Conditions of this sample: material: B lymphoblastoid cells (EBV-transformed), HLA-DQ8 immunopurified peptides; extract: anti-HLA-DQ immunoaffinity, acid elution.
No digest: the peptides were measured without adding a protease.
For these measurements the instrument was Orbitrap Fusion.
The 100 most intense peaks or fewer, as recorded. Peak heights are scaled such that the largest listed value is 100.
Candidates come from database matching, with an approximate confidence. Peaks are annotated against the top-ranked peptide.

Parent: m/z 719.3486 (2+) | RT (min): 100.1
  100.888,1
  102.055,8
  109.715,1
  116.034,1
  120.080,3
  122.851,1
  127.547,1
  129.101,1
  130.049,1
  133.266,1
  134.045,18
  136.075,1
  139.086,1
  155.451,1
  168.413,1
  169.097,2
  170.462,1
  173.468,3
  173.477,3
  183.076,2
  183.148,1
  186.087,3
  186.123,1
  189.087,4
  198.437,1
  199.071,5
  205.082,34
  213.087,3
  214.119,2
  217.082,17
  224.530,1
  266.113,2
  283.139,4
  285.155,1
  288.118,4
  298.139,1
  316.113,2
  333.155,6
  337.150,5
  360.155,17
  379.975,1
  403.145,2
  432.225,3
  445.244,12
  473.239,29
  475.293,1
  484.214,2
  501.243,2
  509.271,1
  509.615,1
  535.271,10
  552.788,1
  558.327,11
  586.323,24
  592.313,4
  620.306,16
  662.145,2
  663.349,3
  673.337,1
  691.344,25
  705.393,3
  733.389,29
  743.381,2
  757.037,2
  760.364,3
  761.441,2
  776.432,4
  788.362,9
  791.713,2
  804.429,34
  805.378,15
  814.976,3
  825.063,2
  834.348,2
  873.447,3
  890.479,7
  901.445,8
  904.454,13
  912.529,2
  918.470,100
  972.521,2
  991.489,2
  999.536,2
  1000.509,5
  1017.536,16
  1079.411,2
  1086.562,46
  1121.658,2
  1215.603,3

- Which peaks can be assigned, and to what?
  134.045 y1 +D, 205.082 y2 +A, 473.239 b4, 586.323 b5 +I, 733.389 b6 +F, 804.429 b7 +A, 918.470 b8 +N, 1017.536 b9 +V, 116.034 y1-H2O, 316.113 y3-H2O, 403.145 y4-H2O, 901.445 b8-NH3, 999.536 b9-H2O, 1000.509 b9-NH3, 1086.562 b10-H2O, 1215.603 b11-H2O, 183.148 a2, 445.244 a4, 558.327 a5, 705.393 a6, 776.432 a7, 890.479 a8, 186.087 internal AN, 186.123 internal NV-CO, 189.087 internal SE-CO, 199.071 internal SE-H2O, 213.087 internal PD, 214.119 internal NV, 217.082 internal SE, 285.155 internal ANV, 288.118 internal SEA, 333.155 internal FAN, 360.155 internal PDF, 432.225 internal FANV, 620.306 internal PDFIF, 691.344 internal PDFIFA, 102.055 imm(E), 120.080 imm(F)

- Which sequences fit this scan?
    IPDFIFANVSEAD: very high, 98%

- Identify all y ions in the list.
  y1 and y2.

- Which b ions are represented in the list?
  b4, b5, b6, b7, b8 and b9.

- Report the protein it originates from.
  C-X-C chemokine receptor type 4 (CXCR4, P61073), residues 169 to 181.